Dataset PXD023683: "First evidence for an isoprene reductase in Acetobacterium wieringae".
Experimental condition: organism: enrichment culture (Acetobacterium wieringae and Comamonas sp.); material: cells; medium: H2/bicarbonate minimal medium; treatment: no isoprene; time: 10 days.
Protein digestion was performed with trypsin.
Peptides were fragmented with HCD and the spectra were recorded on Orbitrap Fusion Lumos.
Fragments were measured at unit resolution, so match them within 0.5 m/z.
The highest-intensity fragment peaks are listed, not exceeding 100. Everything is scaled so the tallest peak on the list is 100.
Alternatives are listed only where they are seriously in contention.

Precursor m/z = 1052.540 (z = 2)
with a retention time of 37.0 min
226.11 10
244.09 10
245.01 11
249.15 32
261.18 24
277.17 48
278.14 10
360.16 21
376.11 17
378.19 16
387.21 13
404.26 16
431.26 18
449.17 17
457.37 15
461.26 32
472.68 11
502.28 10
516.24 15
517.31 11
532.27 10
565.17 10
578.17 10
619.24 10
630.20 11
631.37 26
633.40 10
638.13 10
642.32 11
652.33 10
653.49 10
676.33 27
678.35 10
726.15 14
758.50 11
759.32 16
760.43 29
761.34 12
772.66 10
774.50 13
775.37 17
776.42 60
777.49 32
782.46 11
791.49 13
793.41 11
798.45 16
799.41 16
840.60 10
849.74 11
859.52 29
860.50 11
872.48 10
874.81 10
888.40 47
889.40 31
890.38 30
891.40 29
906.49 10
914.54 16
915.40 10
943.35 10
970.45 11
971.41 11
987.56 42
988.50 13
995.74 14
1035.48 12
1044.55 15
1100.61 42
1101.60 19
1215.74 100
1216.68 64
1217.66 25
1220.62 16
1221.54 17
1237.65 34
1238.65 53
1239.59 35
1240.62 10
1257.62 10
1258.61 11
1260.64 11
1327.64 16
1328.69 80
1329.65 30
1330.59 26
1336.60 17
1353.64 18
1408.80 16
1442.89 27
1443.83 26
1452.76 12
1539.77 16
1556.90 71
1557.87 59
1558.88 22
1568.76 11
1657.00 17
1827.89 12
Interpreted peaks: y(4) at 404.26; y(5) +L at 517.31; y(6) +N at 631.37; y(7) +E at 760.43; y(8) +V at 859.52; y(9) +Q at 987.56; y(10) +I at 1100.61; y(11) +D at 1215.74; y(12) +I at 1328.69; y(13) +N at 1442.89; y(14) +N at 1556.90; y(17) +TAV at 1827.89; y(17)++ at 914.54; b(2) +FE at 277.17; b(3) +T at 378.19; b(4) +A at 449.17; b(7) +VNN at 776.42; y(4)-NH3 at 387.21; b(3)-H2O at 360.16; b(4)-H2O at 431.26; b(7)-NH3 at 759.32; b(8)-NH3 at 872.48; b(12)-NH3 at 1327.64; a(2) at 249.15; y(7) isotope at 761.34; b(7) isotope at 777.49; y(8) isotope at 860.50; y(9) isotope at 988.50; y(10) isotope at 1101.60; y(11) isotope at 1216.68; y(12) isotope at 1329.65; y(13) isotope at 1443.83; y(14) isotope at 1557.87
Match: FETAVNNIDIQVENLASAR
Conf.: 99%
Mods: none | Formula: C90H146N26O32 | Calculated monoisotopic mass: 2103.0596 Da | Bonds covered: 14 of 18 | Precursor neutral mass: 2103.065 Da | Order not shown by the fragments: F1-E2, A16-R19